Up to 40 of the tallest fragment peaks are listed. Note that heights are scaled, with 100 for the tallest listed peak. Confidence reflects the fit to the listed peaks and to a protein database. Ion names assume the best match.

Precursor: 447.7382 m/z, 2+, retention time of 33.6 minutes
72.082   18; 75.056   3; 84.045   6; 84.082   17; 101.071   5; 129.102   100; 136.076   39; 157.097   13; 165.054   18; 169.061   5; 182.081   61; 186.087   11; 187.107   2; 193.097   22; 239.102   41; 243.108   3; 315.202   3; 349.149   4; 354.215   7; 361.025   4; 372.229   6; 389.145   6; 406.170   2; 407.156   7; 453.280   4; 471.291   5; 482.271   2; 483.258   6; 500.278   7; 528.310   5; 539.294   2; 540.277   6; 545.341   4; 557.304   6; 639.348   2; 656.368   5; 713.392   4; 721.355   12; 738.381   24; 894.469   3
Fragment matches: 182.08 [y1], 239.10 [y2], 738.38 [y7], 157.10 [b2], 372.23 [b4], 471.29 [b5], 528.31 [b6], 656.37 [b7], 713.39 [b8], 349.15 [y3-H2O], 406.17 [y4-H2O], 407.16 [y4-NH3], 721.36 [y7-NH3], 354.22 [b4-H2O], 453.28 [b5-H2O], 639.35 [b7-NH3], 129.10 [a2], 894.47 [prec], 186.09 [internal GQ], 187.11 [internal SV], 243.11 [internal GQG], 315.20 [internal VKS], 72.08 [immonium V], 84.05 [immonium Q-NH3], 84.08 [immonium K-NH3], 101.07 [immonium Q], 136.08 [immonium Y]
Best match: GVKSVGQGY (99%)
Modified residues: none | Chemical formula: C39H63N11O13 | Monoisotopic mass: 893.4607 Da | Precursor error: +1.3 ppm | Intensity explained: 82% | Backbone bonds with an ion: 6 of 8 | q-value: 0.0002 | From protein: Activity-dependent neuroprotector homeobox protein (ADNP, Q9H2P0) | Protein positions: 333-341 | Organism: Homo sapiens | Precursor neutral mass: 893.462 Da | Order not fixed by the main ion series: G1-V2, K3-S4

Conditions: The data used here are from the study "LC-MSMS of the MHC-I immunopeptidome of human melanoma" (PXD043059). The sample was prepared from Homo sapiens. Experimental condition: extract: MHC class I immunoprecipitated peptides. The peptides were analyzed without enzymatic digestion. MS instrument: orbitrap.